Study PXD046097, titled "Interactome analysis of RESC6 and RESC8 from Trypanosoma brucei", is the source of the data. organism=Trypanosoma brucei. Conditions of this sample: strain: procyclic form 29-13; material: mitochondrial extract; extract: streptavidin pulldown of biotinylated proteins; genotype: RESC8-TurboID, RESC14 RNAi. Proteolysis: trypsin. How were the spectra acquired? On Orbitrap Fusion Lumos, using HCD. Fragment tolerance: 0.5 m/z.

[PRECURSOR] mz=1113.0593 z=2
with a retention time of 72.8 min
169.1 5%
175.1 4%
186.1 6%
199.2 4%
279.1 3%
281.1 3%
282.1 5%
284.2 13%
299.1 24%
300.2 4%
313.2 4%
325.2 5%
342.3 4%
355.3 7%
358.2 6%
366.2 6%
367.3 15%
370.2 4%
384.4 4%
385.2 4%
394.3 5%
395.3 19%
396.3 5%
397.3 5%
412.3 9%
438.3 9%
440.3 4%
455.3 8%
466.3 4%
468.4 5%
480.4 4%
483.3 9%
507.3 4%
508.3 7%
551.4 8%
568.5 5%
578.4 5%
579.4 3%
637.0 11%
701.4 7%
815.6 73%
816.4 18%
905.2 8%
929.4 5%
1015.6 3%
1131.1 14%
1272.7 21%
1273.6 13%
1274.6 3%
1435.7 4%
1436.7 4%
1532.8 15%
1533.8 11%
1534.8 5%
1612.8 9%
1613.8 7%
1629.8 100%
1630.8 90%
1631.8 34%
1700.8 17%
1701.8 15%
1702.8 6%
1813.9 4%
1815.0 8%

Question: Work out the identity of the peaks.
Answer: 175.1 is y1 +R | 701.4 is y5 | 1015.6 is y8 +AEN | 1272.7 is y10 +PC[+57.0215] | 637.0 is y10 2+ | 1435.7 is y11 +Y | 1532.8 is y12 +P | 1629.8 is y13 +P | 1700.8 is y14 +A | 1813.9 is y15 +L | 186.1 is b2 +QG | 299.1 is b3 +L | 412.3 is b4 +L | 1612.8 is y13-NH3 | 169.1 is b2-NH3 | 281.1 is b3-H2O | 282.1 is b3-NH3 | 394.3 is b4-H2O | 395.3 is b4-NH3 | 507.3 is b5-H2O | 508.3 is b5-NH3 | 578.4 is b6-H2O | 384.4 is a4 | 568.5 is a6 | 815.6 is y13 2+ or y6 | 396.3 is b4-NH3 iso1 | 1273.6 is y10 iso1 | 1436.7 is y11 iso1 | 1533.8 is y12 iso1 | 1613.8 is y13-NH3 iso1 | 1630.8 is y13 iso1 | 1701.8 is y14 iso1

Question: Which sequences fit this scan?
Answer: QGLLLAPPYPC[+57.0215]AENPWGWR
Probability correct: 99%
Other possibilities: n/a

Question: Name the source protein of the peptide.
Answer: Kinteoplast poly(A) polymerase complex 1 subunit (Tb11.01.7510, Q381K1), residues 726 to 744.

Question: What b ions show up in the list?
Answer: b2, b3 and b4.

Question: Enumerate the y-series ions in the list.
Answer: y1, y5, y8, y10, y11, y12, y13, y14 and y15.

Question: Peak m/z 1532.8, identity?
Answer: At m/z 1532.8 the ion is y12, which denotes the last 12 residues (PYPCAENPWGWR), charge 1+.